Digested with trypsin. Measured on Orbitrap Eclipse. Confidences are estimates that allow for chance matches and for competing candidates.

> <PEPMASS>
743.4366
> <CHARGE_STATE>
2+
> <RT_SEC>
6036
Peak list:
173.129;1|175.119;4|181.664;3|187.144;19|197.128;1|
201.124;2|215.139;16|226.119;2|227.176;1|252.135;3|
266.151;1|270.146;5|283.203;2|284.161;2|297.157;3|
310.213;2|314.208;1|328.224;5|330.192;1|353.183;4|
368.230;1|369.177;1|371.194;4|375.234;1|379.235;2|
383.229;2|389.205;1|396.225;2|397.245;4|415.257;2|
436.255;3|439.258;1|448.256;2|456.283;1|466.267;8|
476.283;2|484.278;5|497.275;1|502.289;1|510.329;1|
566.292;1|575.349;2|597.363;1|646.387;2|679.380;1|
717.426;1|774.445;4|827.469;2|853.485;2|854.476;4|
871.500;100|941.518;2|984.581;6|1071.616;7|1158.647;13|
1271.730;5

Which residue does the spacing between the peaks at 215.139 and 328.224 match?
It works out to 113.085, which fits leucine or isoleucine (L/I) (residue mass 113.084).

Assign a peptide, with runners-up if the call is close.
TLLSSIPGAAVTSIR (very strong)

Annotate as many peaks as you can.
y1 = 175.12 | y3 = 375.23 | y4 = 476.28 | y5 = 575.35 | y6 = 646.39 | y7 = 717.43 | y8 = 774.45 | y9 = 871.50 | y9++ = 436.26 | y10 = 984.58 | y11 = 1071.62 | y12 = 1158.65 | y13 = 1271.73 | b2 = 215.14 | b3 = 328.22 | b4 = 415.26 | b5 = 502.29 | y9-H2O = 853.49 | y9-NH3 = 854.48 | b2-H2O = 197.13 | b3-H2O = 310.21 | b4-H2O = 397.25 | b5-H2O = 484.28 | b6-H2O = 597.36 | a2 = 187.14 | internal LS-CO = 173.13 | internal LS = 201.12 | internal PGA = 226.12 | internal LL = 227.18 | internal PGAA = 297.16 | internal LLS = 314.21 | internal PGAAV = 396.23 | internal PGAAVT = 497.28

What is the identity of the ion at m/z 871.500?
The peak at m/z 871.500 comes from y9, that is, the last 9 residues (PGAAVTSIR), charge 1+.

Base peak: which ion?
The peak at m/z 871.500 comes from y9, that is, the last 9 residues (PGAAVTSIR), charge 1+.

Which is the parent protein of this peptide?
DNA-directed RNA polymerase subunit alpha (rpoA, P9WGZ1), residues 41 to 55.

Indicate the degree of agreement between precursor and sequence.
The mass error is +1.6 ppm, as the calculated m/z is 743.4354.